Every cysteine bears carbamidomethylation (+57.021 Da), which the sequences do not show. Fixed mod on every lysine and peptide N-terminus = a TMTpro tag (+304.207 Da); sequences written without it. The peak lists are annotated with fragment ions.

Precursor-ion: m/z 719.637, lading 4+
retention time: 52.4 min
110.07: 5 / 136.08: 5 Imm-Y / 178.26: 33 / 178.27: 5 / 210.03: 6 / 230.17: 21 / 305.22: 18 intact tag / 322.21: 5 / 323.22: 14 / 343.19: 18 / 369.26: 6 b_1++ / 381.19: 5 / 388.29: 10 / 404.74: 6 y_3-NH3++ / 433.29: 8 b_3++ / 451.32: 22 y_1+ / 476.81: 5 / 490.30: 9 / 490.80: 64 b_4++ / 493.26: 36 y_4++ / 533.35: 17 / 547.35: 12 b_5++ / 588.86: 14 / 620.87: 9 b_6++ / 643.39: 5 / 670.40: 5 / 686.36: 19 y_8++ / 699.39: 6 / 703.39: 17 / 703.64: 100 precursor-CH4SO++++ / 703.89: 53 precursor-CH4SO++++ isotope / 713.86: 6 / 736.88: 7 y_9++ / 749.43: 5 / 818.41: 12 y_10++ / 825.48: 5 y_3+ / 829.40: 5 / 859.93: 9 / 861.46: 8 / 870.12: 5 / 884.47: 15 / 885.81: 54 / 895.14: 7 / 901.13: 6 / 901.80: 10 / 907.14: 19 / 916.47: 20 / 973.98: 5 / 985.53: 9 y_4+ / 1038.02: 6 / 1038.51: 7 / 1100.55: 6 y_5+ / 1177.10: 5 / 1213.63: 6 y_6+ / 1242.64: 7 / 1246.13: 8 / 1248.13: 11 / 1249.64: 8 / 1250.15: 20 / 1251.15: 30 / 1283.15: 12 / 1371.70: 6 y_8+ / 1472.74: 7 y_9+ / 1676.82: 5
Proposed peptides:
1) KGADIM[Oxidation]YTGTLDCW[Dioxidation]RK (confidence 90%)
Molecular formula: C107[13C]21H206N26[15N]6O37S2
Matched intensity: 46%
Bond coverage: 12 of 15
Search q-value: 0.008
Protein match: ADP/ATP translocase 1 (Slc25a4, P48962)
Location: 245-260
Protein's organism: Mus musculus
Precursor neutral mass: 2874.519 Da

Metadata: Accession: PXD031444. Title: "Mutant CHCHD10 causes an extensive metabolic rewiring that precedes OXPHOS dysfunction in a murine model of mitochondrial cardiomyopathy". The sample was taken from Mus musculus. Sample conditions: material: heart. Protease used: trypsin. Instrument: Orbitrap Fusion Lumos, HCD.